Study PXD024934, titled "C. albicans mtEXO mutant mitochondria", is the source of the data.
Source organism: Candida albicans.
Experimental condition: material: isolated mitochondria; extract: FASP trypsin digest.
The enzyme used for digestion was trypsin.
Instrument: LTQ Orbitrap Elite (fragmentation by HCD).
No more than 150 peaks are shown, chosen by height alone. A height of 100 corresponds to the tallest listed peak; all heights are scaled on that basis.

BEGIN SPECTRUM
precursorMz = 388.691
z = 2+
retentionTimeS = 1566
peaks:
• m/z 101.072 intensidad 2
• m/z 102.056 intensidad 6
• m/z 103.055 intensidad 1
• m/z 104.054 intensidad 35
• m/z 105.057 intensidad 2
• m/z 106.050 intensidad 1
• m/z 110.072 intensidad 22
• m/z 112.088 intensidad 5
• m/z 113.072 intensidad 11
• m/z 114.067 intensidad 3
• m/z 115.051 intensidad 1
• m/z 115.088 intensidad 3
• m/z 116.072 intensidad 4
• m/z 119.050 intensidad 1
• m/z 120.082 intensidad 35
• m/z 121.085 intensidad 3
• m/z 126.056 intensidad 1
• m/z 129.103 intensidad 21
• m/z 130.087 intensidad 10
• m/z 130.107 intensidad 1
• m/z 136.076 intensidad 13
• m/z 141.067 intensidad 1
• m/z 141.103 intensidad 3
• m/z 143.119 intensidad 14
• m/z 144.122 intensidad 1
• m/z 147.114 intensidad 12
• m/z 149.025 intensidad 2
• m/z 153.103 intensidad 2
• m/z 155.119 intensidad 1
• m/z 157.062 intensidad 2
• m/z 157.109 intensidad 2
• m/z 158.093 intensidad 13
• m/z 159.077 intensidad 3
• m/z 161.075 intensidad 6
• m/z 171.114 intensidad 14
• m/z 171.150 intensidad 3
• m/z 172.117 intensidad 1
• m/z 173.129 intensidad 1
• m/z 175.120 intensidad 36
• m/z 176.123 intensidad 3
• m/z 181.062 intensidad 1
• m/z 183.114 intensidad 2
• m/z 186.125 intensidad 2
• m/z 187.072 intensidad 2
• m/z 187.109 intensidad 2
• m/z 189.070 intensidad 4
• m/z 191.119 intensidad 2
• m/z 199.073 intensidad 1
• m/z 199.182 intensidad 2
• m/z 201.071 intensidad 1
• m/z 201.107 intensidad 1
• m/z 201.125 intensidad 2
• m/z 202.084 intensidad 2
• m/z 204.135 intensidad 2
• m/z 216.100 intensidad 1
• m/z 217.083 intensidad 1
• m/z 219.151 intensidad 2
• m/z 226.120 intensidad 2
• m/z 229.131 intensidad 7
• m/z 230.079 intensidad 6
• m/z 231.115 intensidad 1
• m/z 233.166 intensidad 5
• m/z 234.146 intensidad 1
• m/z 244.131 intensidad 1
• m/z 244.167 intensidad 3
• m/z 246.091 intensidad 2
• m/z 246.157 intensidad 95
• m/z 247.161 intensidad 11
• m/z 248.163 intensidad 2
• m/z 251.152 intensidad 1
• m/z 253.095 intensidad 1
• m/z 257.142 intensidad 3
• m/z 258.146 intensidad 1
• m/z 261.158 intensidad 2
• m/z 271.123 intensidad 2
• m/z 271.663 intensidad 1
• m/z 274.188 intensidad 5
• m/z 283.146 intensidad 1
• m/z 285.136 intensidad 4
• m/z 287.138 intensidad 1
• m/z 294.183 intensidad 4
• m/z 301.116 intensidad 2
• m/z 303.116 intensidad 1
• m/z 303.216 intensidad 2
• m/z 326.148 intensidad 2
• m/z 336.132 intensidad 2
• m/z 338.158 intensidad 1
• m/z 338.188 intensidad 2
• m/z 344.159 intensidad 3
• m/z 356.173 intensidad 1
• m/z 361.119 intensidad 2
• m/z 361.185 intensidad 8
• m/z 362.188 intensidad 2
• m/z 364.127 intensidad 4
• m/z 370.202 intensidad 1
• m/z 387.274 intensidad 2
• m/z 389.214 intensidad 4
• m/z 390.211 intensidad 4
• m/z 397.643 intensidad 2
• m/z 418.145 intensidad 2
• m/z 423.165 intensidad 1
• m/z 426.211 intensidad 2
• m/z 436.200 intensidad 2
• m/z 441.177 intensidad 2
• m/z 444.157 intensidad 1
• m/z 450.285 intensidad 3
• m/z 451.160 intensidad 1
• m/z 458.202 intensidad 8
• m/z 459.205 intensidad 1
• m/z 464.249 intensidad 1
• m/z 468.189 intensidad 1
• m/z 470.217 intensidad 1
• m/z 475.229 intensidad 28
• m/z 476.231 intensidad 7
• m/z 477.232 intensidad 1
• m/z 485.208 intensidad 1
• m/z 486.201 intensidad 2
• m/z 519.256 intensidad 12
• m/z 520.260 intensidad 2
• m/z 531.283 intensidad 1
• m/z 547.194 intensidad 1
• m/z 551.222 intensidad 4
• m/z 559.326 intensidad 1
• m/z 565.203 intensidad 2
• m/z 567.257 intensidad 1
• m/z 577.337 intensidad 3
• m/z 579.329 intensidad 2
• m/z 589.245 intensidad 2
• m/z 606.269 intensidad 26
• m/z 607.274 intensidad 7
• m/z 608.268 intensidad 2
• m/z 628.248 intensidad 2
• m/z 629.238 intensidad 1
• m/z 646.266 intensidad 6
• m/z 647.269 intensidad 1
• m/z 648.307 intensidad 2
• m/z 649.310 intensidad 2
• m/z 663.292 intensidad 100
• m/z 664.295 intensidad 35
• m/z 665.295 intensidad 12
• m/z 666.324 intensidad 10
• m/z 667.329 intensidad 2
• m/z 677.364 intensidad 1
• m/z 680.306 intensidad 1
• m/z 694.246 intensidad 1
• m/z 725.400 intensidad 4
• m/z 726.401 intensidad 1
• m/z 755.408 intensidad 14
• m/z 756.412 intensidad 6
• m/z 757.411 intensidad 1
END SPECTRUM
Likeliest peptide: LGMNDAR
Confidence: 99%
Close rivals: nothing close
Bond coverage: 6 of 6 | Protein: DUF1682 family protein (CAALFM_C207010WA, A0A1D8PHU4)
Peak identities: 175.120 is y1+, 246.157 is y2+, 361.185 is y3+, 475.229 is y4+, 606.269 is y5+, 663.292 is y6+, 171.114 is b2+, 157.109 is y1-H2O+, 158.093 is y1-NH3+, 229.131 is y2-NH3+, 344.159 is y3-NH3+, 458.202 is y4-NH3+, 589.245 is y5-NH3+, 646.266 is y6-NH3+, 153.103 is b2-H2O+, 143.119 is a2+, 159.077 is internal-DA-CO, 161.075 is internal-GM-CO, 187.072 is internal-DA, 189.070 is internal-GM, 202.084 is internal-ND-CO, 230.079 is internal-ND, 246.091 is internal-MN, 301.116 is internal-NDA, 303.116 is internal-GMN, 361.119 is internal-MND, 418.145 is internal-GMND, 104.054 is M immonium, 112.088 is R-NH3 immonium, 105.057 is M immonium isotope, 144.122 is a2+ isotope, 172.117 is b2+ isotope, 176.123 is y1+ isotope, 247.161 is y2+ isotope, 248.163 is y2+ 2nd isotope, 362.188 is y3+ isotope, 459.205 is y4-NH3+ isotope, 476.231 is y4+ isotope, 477.232 is y4+ 2nd isotope, 607.274 is y5+ isotope, 647.269 is y6-NH3+ isotope, 664.295 is y6+ isotope, 665.295 is y6+ 2nd isotope
Further peaks fit a co-eluting peptide: HFANDEFKR, charge 3, m/z 388.53; its peaks: 285.136 is b2+, 303.216 is y2+, 356.173 is b3+, 450.285 is y3+, 470.217 is b4+, 579.329 is y4+